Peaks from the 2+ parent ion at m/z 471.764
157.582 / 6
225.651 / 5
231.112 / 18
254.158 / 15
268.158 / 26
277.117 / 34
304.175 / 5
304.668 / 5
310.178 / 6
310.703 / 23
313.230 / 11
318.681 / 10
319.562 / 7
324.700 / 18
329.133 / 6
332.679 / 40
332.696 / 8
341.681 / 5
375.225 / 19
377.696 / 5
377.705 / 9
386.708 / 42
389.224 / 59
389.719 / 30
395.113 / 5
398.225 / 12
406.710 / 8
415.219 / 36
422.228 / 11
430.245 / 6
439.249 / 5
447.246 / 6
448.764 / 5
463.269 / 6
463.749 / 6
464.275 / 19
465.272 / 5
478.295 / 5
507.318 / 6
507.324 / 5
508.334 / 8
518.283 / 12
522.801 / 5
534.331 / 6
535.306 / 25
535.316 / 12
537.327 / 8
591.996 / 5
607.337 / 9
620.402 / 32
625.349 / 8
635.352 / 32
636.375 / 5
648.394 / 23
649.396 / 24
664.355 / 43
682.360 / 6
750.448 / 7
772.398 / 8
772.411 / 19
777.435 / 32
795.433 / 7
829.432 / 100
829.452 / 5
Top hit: IGHRALEF, probability 99%
Mods: none
Elemental formula: C43H67N13O11
Matched intensity: 55%
Species: Mus musculus
Observed mass: 941.513 Da
Assigned peaks: b5 2+ at 268.158 | y2-H2O at 277.117 | b6 2+ at 324.700 | y6-H2O 2+ at 377.705 | y6 2+ at 386.708 | b7 2+ at 389.224 | y7-NH3 2+ at 406.710 | y7 2+ at 415.219 | GHRA internal at 422.228 | b4-NH3 at 447.246 | b4 at 464.275 | a5 at 507.318 | b5-NH3 at 518.283 | b5 at 535.306 | a6 at 620.402 | y5 at 635.352 | b6 at 648.394 | y6 at 772.411 | b7 at 777.435 | y7 at 829.432

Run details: Material from Mus musculus was analysed. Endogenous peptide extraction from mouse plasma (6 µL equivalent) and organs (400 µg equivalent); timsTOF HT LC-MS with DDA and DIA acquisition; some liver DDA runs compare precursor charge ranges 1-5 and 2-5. Sample conditions: material: plasma; extract: endogenous peptide extract. These are peptides measured without any protease digest. The mass spectrometer was timsTOF HT.